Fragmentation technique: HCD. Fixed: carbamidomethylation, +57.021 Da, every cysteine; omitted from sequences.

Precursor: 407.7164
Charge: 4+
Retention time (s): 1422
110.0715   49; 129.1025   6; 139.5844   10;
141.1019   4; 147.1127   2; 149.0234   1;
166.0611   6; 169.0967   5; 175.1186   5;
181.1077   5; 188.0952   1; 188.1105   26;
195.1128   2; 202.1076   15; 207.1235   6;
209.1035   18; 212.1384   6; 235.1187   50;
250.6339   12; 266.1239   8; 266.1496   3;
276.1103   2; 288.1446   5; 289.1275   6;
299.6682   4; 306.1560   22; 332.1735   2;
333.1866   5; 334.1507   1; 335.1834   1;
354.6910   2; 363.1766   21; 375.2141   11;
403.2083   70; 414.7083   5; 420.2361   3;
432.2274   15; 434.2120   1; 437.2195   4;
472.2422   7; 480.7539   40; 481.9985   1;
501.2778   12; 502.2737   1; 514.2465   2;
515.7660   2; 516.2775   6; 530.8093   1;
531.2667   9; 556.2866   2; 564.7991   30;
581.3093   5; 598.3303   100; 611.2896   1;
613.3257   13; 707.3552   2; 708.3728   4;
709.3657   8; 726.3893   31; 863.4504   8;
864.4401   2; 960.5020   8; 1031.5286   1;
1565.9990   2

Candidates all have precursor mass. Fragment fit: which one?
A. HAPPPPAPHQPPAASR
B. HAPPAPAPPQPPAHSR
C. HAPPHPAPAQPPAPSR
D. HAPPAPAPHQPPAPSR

Candidate A, HAPPPPAPHQPPAASR.

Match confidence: firm
Peak annotations:
y6 598.3303
b4 403.2083
internal-PH 235.1187
H immonium 110.0715
y9^2 480.7539
y7 726.3893
y11^2 564.7991
b3 306.1560
internal-PHQ 363.1766
b2 209.1035
b4^2 202.1076
y8^2 432.2274
y12^2 613.3257
y5 501.2778
b5^2 250.6339
a4 375.2141
internal-PAPHQ 531.2667
internal-HQ 266.1239
y7-17 709.3657
y9 960.5020
y8 863.4504
y9-17^2 472.2422
y10^2 516.2775
internal-PH-28 207.1235
internal-AP 169.0967
b3-18 288.1446
y1 175.1186
y3 333.1866
y6-17 581.3093
a2 181.1077
y7-18 708.3728
internal-AP-28 141.1019
y6^2 299.6682
internal-APP 266.1496
y11-17^2 556.2866
internal-PP 195.1128
b10^2 515.7660
y7-18^2 354.6910
internal-APHQ 434.2120
y10 1031.5286